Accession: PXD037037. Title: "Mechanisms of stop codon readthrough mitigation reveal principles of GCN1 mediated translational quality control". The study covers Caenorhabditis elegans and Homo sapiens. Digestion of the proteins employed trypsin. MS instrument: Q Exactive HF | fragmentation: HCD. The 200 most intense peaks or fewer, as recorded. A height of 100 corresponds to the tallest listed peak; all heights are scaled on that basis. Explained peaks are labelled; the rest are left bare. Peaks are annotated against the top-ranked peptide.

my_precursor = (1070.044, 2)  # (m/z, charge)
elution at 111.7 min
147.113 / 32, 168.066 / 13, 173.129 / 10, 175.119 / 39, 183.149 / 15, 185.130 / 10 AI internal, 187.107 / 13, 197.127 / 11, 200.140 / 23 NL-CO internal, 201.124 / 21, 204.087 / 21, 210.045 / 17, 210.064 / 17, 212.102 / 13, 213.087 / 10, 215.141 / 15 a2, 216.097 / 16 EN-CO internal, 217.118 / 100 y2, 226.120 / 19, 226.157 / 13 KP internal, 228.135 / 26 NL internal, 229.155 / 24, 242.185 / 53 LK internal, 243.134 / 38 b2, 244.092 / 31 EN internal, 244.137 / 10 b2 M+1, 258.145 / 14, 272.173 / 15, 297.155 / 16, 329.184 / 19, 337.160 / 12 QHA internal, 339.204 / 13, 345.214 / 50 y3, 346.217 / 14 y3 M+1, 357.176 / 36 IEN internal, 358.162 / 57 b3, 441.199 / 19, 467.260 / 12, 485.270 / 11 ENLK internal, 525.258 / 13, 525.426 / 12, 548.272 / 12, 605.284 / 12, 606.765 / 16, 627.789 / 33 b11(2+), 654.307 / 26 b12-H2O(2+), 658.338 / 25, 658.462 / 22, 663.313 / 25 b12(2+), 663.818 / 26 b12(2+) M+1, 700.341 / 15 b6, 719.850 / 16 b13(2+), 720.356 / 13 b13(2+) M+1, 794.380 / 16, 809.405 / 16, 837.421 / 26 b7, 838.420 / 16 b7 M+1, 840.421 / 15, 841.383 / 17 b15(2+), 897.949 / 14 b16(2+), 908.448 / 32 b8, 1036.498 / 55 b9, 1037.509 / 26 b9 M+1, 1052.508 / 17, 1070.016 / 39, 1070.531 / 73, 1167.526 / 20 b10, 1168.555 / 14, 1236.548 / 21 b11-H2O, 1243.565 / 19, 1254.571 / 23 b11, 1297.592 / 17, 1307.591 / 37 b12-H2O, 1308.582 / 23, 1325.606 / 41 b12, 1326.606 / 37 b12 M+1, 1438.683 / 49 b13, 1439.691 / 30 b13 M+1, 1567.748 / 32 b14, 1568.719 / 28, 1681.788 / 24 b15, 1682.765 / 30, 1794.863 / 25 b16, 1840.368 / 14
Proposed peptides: {"IEDLTQHAQMSAIENLKPT": "very strong"}
PTMs: none | Monoisotopic mass: 2138.0678 Da | Share of listed intensity explained: 59% | Backbone bonds with an ion: 14 of 18 | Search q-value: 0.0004 | Peptide ends: one end was not made by the enzyme